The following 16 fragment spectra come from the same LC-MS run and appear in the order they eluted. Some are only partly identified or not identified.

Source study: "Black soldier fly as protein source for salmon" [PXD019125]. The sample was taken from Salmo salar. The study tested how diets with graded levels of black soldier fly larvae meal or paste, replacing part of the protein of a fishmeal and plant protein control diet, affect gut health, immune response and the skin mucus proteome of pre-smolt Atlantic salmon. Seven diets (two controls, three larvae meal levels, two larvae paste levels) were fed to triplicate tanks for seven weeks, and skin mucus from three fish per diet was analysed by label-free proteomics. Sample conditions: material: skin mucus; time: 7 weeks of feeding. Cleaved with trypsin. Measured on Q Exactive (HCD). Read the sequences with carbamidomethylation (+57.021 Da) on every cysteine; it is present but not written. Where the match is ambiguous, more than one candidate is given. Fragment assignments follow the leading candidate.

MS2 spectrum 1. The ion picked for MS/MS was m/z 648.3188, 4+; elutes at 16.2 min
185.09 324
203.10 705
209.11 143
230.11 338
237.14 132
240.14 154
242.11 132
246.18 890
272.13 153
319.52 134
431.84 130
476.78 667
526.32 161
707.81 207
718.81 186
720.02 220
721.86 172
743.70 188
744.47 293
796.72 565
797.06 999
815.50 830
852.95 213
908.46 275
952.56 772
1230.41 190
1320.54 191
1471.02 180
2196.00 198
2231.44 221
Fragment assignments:
- 246.18: y2 +VK
- 744.47: y6
- 815.50: y7 +A
- 952.56: y8 +H
- 476.78: y8^2
- 526.32: y9^2 +V
- 720.02: y19^3
- 743.70: y20^3 +A
- 203.10: b2 +TT
- 908.46: y16-NH3^2
- 185.09: b2-H2O
- 272.13: b3-H2O
- 209.11: internal-HA
- 230.11: internal-SAA
- 237.14: internal-VH
Rank 1: TTSAAMGHQHDNTGEVHALQKEVK selected as M+1, 0.90
Share of listed intensity explained: 61%
Backbone bonds with an ion: 8 of 23
Species: Salmo salar
Order taken from the database: S3-A4, M6-E15, L19-E22, V23-K24

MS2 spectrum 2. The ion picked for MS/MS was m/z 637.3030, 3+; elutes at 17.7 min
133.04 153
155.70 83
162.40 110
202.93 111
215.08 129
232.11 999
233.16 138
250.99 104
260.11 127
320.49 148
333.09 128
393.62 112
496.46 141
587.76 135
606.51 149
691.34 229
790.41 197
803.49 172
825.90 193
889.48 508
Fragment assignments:
- 691.34: y5
- 790.41: y6 +V
- 889.48: y7 +V
- 260.11: b2 +CV
- 133.04: a1
- 232.11: a2
Rank 1: CVCDGATQKVVCMPRK selected as M+1, 0.90
Share of listed intensity explained: 54%
Backbone bonds with an ion: 4 of 15
Species: Salmo salar
Order taken from the database: C1-V2, C3-K9, C12-K16

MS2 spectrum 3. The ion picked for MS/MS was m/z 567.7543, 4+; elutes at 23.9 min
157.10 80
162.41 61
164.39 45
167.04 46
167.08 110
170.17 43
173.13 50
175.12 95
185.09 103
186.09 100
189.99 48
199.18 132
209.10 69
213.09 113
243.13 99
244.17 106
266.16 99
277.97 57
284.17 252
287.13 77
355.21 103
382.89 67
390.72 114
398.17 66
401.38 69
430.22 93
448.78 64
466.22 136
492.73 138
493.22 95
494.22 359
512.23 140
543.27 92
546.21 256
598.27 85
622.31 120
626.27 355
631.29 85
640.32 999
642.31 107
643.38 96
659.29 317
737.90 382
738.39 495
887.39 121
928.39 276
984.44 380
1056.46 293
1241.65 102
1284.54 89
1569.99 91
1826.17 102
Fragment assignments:
- 284.17: y2 +HK
- 355.21: y3 +A
- 543.27: y5 +GM
- 640.32: y6 +P
- 887.39: y8 +SC
- 984.44: y9 +P
- 492.73: y9^2
- 546.21: b4
- 659.29: b5 +L
- 928.39: b8 +PN(+0.98)G
- 1056.46: b9 +Q
- 266.16: y2-H2O
- 598.27: y11-NH3^2
- 631.29: a5
- 157.10: internal-PS-CO
- 167.08: internal-PS-H2O
- 185.09: internal-PS
- 186.09: internal-GQ
- 209.10: internal-AH
- 213.09: internal-PN(+0.98)
- 398.17: internal-PN(+0.98)GQ
- 430.22: internal-CRL
- 494.22: internal-PGMAH
- 626.27: internal-PN(+0.98)GQID
Rank 1: NDCRLPN(+0.98)GQIDPSCPGMAHK, 0.95
Error: -0.0 ppm
Share of listed intensity explained: 61%
Backbone bonds with an ion: 10 of 19
Order taken from the database: N1-R4, P6-G8, I10-D11, S13-C14, G16-M17, H19-K20

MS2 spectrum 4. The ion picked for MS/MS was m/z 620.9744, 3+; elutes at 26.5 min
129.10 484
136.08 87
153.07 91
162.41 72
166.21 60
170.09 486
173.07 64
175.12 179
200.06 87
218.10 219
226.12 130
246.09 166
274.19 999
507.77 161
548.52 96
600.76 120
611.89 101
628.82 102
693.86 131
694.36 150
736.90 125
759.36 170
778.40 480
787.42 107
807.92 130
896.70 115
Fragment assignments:
- 175.12: y1 +R
- 274.19: y2 +V
- 778.40: y7
- 507.77: y9^2 +HV
- 693.86: y12^2 +FPQ
- 807.92: y14^2 +LD
- 246.09: b2 +NM
- 218.10: a2
- 226.12: internal-PQ
- 694.36: y12^2 isotope
Rank 1: NMLDFPQHVSSSKDVR selected as M+1, 0.90
Share of listed intensity explained: 54%
Backbone bonds with an ion: 6 of 15
Species: Salmo salar
Order taken from the database: N1-M2, L3-D4, F5-Q7, H8-V9, S10-D14

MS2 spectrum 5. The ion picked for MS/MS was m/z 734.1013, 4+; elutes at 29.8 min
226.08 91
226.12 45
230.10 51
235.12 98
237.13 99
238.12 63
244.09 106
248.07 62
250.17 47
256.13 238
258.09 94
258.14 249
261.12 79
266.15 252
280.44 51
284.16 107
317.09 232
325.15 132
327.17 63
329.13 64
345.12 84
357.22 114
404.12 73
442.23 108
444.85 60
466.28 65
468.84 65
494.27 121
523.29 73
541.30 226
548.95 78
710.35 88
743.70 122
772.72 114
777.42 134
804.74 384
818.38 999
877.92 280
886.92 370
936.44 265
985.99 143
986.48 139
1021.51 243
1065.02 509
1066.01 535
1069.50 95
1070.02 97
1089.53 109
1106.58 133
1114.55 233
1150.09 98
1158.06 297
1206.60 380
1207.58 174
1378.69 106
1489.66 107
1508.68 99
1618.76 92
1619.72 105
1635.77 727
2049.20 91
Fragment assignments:
- 1106.58: y9
- 1378.69: y12 +ASN
- 1635.77: y14 +PC
- 818.38: y14^2
- 886.92: y15^2 +H
- 936.44: y16^2 +V
- 985.99: y17^2 +V
- 1021.51: y18^2 +A
- 1065.02: y19^2 +S
- 710.35: y19^3
- 1114.55: y20^2 +V
- 1158.06: y21^2 +S
- 1206.60: y22^2 +P
- 804.74: y22^3
- 258.14: y2-NH3
- 1618.76: y14-NH3
- 877.92: y15-H2O^2
- 256.13: b3-H2O
- 230.10: internal-CP-CO
- 235.12: internal-HP
- 237.13: internal-VH
- 248.07: internal-SC
- 258.09: internal-CP
- 266.15: internal-PSV-H2O
- 284.16: internal-PSV
- 329.13: internal-PCA
- 345.12: internal-SCP
- 357.22: internal-VSAV
- 442.23: internal-PSVSA
- 541.30: internal-PSVSAV
Rank 1: VSSSCPSVSAVVHPCASNPYRASWAQK selected as M+1, 0.90
Share of listed intensity explained: 67%
Backbone bonds with an ion: 11 of 26
Species: Salmo salar
Order taken from the database: V1-C5, P14-C15, A16-N18, P19-K27

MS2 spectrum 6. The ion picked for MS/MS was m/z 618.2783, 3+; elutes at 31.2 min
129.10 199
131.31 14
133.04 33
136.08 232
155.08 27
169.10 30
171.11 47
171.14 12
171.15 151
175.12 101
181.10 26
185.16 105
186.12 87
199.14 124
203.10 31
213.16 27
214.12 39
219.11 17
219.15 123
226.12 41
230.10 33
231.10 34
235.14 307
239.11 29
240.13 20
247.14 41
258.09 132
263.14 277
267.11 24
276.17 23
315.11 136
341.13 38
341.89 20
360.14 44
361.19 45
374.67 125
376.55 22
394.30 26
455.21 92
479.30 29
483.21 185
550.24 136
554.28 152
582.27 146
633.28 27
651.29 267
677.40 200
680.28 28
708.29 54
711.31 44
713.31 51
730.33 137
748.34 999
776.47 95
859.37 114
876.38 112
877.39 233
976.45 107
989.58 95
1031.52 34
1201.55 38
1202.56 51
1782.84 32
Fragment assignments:
- 175.12: y1 +R
- 276.17: y2 +T
- 550.24: y4 +CN
- 651.29: y5 +T
- 748.34: y6 +P
- 374.67: y6^2
- 877.39: y7 +E
- 976.45: y8 +V
- 263.14: b2 +VY
- 708.29: b6
- 876.38: b8 +PA
- 1201.55: b11 +VEP
- 267.11: y4-NH3^2
- 633.28: y5-H2O
- 730.33: y6-H2O
- 859.37: y7-H2O
- 235.14: a2
- 680.28: a6
- 155.08: internal-GP
- 169.10: internal-PA
- 171.11: internal-AV
- 226.12: internal-GPA
- 230.10: internal-PC-CO
- 258.09: internal-PC
- 315.11: internal-PCG
- 483.21: internal-PCGPA
- 582.27: internal-PCGPAV
- 133.04: immonium C(cam)
- 136.08: immonium Y
- 1202.56: b11 isotope
Rank 1: VYMPCGPAVEPTCNTR selected as M+1, 0.99
Share of listed intensity explained: 67%
Backbone bonds with an ion: 9 of 15
Order taken from the database: V1-Y2, M3-G6, P7-A8, C13-N14

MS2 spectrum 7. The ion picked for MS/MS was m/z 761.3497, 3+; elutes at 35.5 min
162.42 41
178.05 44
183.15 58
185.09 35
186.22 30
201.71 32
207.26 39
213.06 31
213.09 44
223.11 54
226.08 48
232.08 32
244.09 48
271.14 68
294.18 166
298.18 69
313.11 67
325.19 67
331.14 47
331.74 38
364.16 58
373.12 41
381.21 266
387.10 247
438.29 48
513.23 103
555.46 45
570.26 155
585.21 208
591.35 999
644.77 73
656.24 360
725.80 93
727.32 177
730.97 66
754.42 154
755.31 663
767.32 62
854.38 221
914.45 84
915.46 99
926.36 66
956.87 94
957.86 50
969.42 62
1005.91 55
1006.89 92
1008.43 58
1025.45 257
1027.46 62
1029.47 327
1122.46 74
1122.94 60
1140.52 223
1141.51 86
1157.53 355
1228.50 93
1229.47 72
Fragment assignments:
- 294.18: y2 +FK
- 381.21: y3 +S
- 591.35: y5 +PL
- 754.42: y6 +Y
- 914.45: y7 +C
- 1029.47: y8 +D
- 1157.53: y9 +Q
- 585.21: b5
- 656.24: b6 +A
- 755.31: b7 +V
- 854.38: b8 +V
- 1025.45: b10 +NG
- 513.23: b10^2
- 570.26: y9-H2O^2
- 1008.43: b10-NH3
- 727.32: a7
- 232.08: internal-CA
- 244.09: internal-QD
- 271.14: internal-VNG
- 298.18: internal-PLS
- 915.46: y7 isotope
Rank 1: ASEHCAVVNGVQDCYPLSFK selected as M+1, 0.99
Share of listed intensity explained: 66%
Backbone bonds with an ion: 12 of 19
Order taken from the database: A1-C5, N9-G10, P16-L17, F19-K20

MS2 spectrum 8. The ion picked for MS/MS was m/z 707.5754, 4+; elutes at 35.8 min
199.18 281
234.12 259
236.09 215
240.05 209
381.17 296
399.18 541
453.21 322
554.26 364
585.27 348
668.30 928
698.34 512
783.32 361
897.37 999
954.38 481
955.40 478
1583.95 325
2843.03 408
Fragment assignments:
- 453.21: y3 +YDR
- 554.26: y4 +T
- 668.30: y5 +N
- 783.32: y6 +D
- 897.37: y7 +N
- 954.38: y8 +G
- 399.18: b3 +NFH
- 585.27: b4 +W
- 698.34: b5 +L
- 381.17: b3-H2O
- 234.12: a2
Rank 1: NFHWLIKDDVDTTANTGNDNTYDR selected as M+2, 0.90
Share of listed intensity explained: 74%
Backbone bonds with an ion: 9 of 23
Order taken from the database: N1-H3, I6-T16, Y22-R24

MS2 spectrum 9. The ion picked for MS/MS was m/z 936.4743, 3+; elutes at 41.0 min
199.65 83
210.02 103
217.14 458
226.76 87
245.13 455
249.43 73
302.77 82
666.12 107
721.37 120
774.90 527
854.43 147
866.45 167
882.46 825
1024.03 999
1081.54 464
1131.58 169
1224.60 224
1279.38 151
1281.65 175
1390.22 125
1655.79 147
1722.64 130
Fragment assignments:
- 866.45: y7
- 774.90: y14^2
- 882.46: y16^2 +SK
- 1024.03: y19^2 +PAD
- 1131.58: y21^2 +TN
- 1224.60: y23^2 +GE
- 854.43: y24^3 +L
- 245.13: b2 +LM
- 217.14: a2
Rank 1: LMLGETNPADSKPGSIRGDFCITLGR selected as M+2, 0.90
Share of listed intensity explained: 68%
Backbone bonds with an ion: 7 of 25
Species: Salmo salar
Order taken from the database: L1-M2, G4-E5, T6-N7, P8-D10, S11-K12, P13-D19, F20-R26

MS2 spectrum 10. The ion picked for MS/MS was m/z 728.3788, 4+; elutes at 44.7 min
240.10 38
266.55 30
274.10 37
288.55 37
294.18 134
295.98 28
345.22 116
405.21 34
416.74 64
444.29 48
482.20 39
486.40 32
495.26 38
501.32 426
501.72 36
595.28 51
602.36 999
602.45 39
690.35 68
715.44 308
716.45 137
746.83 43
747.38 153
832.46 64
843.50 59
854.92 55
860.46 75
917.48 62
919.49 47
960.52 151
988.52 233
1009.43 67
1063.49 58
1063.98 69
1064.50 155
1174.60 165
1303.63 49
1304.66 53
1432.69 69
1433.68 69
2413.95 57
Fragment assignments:
- 345.22: y3 +GLR
- 444.29: y4 +V
- 501.32: y5 +G
- 602.36: y6 +T
- 715.44: y7 +I
- 843.50: y8 +Q
- 690.35: b5
- 747.38: b6 +G
- 860.46: b7 +L
- 917.48: b8 +G
- 988.52: b9 +A
- 1174.60: b10 +W
- 1303.63: b11 +E
- 1432.69: b12 +E
- 960.52: a9
- 405.21: internal-EKF
Rank 1: YLRQEGLGAWEEKFTEQQITGVGLR selected as M+2, 0.95
Share of listed intensity explained: 67%
Backbone bonds with an ion: 14 of 24
Order taken from the database: Y1-E5, K13-Q17, G23-R25

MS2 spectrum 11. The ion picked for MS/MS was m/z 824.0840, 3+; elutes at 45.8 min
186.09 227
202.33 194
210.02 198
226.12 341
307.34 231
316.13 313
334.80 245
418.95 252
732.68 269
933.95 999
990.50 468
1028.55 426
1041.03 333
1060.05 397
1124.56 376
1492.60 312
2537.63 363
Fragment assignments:
- 186.09: b2 +GQ
- 1028.55: b9
- 933.95: b17^2
- 990.50: b18^2 +L
Rank 1: GQEFRPTLVIDESGAHELVTN(+0.98)GV selected as M+1, 0.35; else GQEFRPTLVIDESGAHELVTNGV selected as M+2, 0.25; else anything else, 0.40
Deamidation and a 13C precursor both add about 1 Da.

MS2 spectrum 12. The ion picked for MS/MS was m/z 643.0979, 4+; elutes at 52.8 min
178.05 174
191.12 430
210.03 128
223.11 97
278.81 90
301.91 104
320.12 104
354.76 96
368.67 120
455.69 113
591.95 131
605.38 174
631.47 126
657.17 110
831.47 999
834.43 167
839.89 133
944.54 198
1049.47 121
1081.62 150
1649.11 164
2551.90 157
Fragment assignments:
- 605.38: y5
- 831.47: y7 +PE
- 944.54: y8 +L
- 1081.62: y9 +H
- 834.43: b7
- 191.12: a2
Rank 1: AFVKLCDENPSILHLPELGFLR selected as M+1, 0.60; else anything else, 0.40

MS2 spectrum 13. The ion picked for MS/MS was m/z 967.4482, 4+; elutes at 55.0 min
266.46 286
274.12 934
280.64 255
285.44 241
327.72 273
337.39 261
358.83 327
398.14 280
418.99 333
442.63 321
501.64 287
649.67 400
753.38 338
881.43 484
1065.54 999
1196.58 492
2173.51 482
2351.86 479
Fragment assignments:
- 881.43: y7
- 1065.54: y9 +AL
- 1196.58: y10 +M
- 274.12: b3 +MAA
Rank 1: MAAVSESNINLAGSHCGVSIGEDGPSQMALEDIAMFR selected as M+2, 0.55; else anything else, 0.45

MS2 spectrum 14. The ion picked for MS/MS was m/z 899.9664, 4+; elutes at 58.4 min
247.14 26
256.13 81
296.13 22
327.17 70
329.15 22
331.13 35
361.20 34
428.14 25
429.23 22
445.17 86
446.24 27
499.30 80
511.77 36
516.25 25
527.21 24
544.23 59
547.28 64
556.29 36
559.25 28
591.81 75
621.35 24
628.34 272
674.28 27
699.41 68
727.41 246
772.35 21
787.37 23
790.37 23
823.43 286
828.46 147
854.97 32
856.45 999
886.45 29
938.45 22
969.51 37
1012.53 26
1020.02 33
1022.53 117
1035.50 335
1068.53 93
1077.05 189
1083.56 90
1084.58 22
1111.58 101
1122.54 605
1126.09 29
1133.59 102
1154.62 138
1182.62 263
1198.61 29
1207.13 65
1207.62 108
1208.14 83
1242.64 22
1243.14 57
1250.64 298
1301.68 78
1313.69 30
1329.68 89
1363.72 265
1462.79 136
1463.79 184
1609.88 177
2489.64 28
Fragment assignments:
- 361.20: y2 +WR
- 621.35: y4 +FL
- 823.43: y6 +AM
- 938.45: y7 +D
- 1035.50: y8 +P
- 1122.54: y9 +S
- 1250.64: y10 +K
- 1363.72: y11 +L
- 1462.79: y12 +V
- 1609.88: y13 +F
- 854.97: y14^2 +V
- 969.51: y16^2 +ND
- 1020.02: y17^2 +T
- 1077.05: y18^2 +N
- 1133.59: y19^2 +L
- 1207.13: y20^2 +F
- 1242.64: y21^2 +A
- 499.30: b5
- 628.34: b6 +E
- 727.41: b7 +V
- 856.45: b8 +E
- 1111.58: b11 +PSA
- 556.29: b11^2
- 1182.62: b12 +A
- 591.81: b12^2
- 1329.68: b13 +F
- 886.45: b17^2
- 1068.53: y18-NH3^2
- 1198.61: y20-NH3^2
- 1022.53: b10-H2O
- 511.77: b10-H2O^2
- 547.28: b11-H2O^2
- 828.46: a8
- 1154.62: a12
- 1301.68: a13
- 247.14: internal-VF
- 256.13: internal-PSA
- 327.17: internal-PSAA
- 329.15: internal-NDV
- 331.13: internal-TND
- 445.17: internal-NTND
- 446.24: internal-AFLN
- 1243.14: y21^2 isotope
- 1463.79: y12 isotope
Rank 1: ATRAVEVEPSAAFLNTNDVFVLKSPDAMFLWR selected as M+2, 0.99
Share of listed intensity explained: 89%
Backbone bonds with an ion: 22 of 31
Species: Salmo salar
Order taken from the database: A1-V5, P9-A11, A27-M28, F29-L30, W31-R32

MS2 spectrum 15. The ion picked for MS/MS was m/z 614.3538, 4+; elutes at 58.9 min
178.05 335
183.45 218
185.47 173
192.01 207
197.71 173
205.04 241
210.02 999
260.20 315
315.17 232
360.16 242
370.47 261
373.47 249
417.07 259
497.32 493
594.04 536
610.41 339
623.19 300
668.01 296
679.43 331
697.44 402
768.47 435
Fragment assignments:
- 260.20: y2 +IK
- 497.32: b4
- 610.41: b5 +L
- 697.44: b6 +S
- 768.47: b7 +A
- 679.43: b6-H2O
Rank 1: RQVLLSAAEAAEMILRVDNIIK selected as M+1, 0.60; else anything else, 0.40

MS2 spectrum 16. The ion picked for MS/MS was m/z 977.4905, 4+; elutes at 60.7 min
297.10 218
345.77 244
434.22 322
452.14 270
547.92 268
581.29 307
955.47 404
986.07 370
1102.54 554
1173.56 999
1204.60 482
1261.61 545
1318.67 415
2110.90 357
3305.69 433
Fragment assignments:
- 434.22: y4
- 581.29: y5 +F
- 955.47: y8 +CTL
- 1102.54: y9 +F
- 1173.56: y10 +A
Rank 1: LITLEDEMTKYRPESEAITADNIVAFCTLFTEGK selected as M+1, 0.45; else LITLEDEMTKYRPESEAITADN(+0.98)IVAFCTLFTEGK, 0.15; else anything else, 0.40
Deamidation and a 13C precursor both add about 1 Da.